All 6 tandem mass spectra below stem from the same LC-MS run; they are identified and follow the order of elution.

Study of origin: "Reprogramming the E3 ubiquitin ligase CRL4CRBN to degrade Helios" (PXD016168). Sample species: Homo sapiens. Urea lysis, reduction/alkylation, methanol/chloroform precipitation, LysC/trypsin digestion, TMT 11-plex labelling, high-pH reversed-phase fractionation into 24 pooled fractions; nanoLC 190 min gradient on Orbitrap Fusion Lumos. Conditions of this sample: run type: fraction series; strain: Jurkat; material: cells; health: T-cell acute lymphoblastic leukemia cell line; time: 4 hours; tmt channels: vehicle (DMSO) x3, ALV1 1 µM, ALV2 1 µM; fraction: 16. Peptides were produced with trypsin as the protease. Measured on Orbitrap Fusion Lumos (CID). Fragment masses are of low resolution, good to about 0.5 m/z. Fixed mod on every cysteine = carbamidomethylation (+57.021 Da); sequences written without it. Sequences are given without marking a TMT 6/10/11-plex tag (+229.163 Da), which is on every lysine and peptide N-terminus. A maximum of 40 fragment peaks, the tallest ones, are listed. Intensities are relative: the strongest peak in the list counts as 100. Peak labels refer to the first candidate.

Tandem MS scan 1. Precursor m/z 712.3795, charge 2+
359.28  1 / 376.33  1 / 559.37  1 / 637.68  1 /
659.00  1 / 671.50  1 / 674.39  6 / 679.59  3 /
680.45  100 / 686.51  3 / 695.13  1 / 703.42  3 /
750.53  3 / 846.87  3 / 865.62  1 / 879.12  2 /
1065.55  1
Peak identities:
y1: 376.33
y4: 750.53
b3: 559.37
b4: 674.39
prec-H2O²⁺: 703.42
Proposed peptides:
- EAEDM[Oxidation]VQK (90%)
Modifications: oxidation on M5
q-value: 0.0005
Stretches of unproven order: E1-E3, M5-Q7

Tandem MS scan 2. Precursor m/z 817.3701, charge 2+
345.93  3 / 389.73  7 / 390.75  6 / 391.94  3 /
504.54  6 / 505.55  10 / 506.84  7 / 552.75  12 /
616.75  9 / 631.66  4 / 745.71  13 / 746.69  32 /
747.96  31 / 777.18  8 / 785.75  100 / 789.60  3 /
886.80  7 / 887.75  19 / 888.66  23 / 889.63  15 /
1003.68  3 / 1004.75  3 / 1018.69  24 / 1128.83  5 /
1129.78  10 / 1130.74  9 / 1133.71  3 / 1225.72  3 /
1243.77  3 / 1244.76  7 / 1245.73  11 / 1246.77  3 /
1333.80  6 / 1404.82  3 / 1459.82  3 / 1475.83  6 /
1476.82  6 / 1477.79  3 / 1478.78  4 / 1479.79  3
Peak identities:
y4: 616.75
y9: 1129.78
b2: 505.55
b5: 789.60
b7: 1018.69
b10: 1459.82
b6-NH3: 886.80
Proposed peptides:
- DCANVNDFFM[Oxidation]R (90%)
Modifications: oxidation on M10
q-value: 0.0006
Stretches of unproven order: D1-C2, A3-V5, N6-D7, F8-M10

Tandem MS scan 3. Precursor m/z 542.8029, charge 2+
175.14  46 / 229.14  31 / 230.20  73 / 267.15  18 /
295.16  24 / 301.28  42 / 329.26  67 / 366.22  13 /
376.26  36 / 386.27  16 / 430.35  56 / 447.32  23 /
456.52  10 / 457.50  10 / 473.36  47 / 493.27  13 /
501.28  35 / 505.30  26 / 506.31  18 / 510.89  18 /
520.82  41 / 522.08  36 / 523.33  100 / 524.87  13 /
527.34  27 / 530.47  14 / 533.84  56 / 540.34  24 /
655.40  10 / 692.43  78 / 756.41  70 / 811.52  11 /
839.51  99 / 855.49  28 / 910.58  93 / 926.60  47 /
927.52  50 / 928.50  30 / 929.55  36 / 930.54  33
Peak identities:
y1: 175.14
y4: 540.34
y5: 655.40
y6: 756.41
b1: 329.26
b2: 430.35
b4: 692.43
b5: 839.51
b6: 910.58
b3-H2O: 527.34
a1: 301.28
a5: 811.52
prec-H2O²⁺: 533.84
Proposed peptides:
- VTDFFAR (99%)
Modifications: only the fixed ones
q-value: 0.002
Stretches of unproven order: none

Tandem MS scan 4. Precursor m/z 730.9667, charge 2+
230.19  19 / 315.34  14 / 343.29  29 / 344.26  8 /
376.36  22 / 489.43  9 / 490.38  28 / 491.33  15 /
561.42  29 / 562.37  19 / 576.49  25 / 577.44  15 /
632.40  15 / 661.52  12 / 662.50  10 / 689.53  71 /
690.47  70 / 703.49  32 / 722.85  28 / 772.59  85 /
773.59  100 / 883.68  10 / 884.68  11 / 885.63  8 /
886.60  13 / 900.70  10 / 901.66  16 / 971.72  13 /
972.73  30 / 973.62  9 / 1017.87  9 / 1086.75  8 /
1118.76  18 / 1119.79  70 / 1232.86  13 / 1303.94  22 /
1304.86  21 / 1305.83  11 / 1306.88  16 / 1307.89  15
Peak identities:
y1: 376.36
y2: 489.43
y3: 576.49
y5: 772.59
y6: 900.70
y7: 971.72
y8: 1118.76
b1: 343.29
b2: 490.38
b3: 561.42
b4: 689.53
b6: 885.63
b7: 972.73
y6-NH3: 883.68
a1: 315.34
a4: 661.52
b7 isotope: 973.62
Proposed peptides:
- IFAQPVSLK (99%)
Modifications: only the fixed ones
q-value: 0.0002
Stretches of unproven order: P5-V6

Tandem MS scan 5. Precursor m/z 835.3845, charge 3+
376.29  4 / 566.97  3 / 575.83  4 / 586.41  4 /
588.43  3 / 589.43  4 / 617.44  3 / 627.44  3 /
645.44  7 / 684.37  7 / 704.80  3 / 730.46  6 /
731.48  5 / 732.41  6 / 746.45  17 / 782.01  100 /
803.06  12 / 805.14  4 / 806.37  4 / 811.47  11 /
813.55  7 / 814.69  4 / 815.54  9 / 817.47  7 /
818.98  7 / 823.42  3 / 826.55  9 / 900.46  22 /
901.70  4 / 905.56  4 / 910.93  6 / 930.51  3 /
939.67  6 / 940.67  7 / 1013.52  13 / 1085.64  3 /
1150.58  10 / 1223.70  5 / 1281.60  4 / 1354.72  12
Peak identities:
y4: 684.37
y5: 813.55
y6: 900.46
y7: 1013.52
y8: 1150.58
y8²⁺: 575.83
y9: 1281.60
y14²⁺: 930.51
b4: 645.44
b6: 905.56
b9: 1223.70
b10: 1354.72
b11²⁺: 746.45
b12²⁺: 803.06
b14²⁺: 910.93
b16²⁺: 1085.64
b4-H2O: 627.44
a4: 617.44
y5 isotope: 814.69
Proposed peptides:
- NISTPYSCAMHLSEWYCR (99%)
Modifications: only the fixed ones
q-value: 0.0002
Stretches of unproven order: N1-T4, P5-Y6, S7-A9, W15-Y16, C17-R18

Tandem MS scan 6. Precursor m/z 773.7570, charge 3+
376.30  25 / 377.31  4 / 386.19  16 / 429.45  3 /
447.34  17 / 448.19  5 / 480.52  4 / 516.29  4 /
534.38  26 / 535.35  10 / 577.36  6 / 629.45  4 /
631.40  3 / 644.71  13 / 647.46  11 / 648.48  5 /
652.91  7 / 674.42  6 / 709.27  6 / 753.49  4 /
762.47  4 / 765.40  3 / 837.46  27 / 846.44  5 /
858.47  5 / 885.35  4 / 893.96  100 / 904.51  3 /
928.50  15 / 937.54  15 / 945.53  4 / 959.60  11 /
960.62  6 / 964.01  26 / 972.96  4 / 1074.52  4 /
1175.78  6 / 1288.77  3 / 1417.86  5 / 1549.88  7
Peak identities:
y1: 376.30
y2: 447.34
y3: 534.38
y4: 647.46
b4: 631.40
b6: 846.44
b7: 959.60
b10²⁺: 644.71
b14²⁺: 893.96
y3-H2O: 516.29
y4-H2O: 629.45
y1 isotope: 377.31
y2 isotope: 448.19
y3 isotope: 535.35
y4 isotope: 648.48
b7 isotope: 960.62
Proposed peptides:
- ENSASQISQLEQQLSAK (90%)
Modifications: only the fixed ones
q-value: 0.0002
Stretches of unproven order: E1-A4, S5-Q6, S8-L10, E11-Q13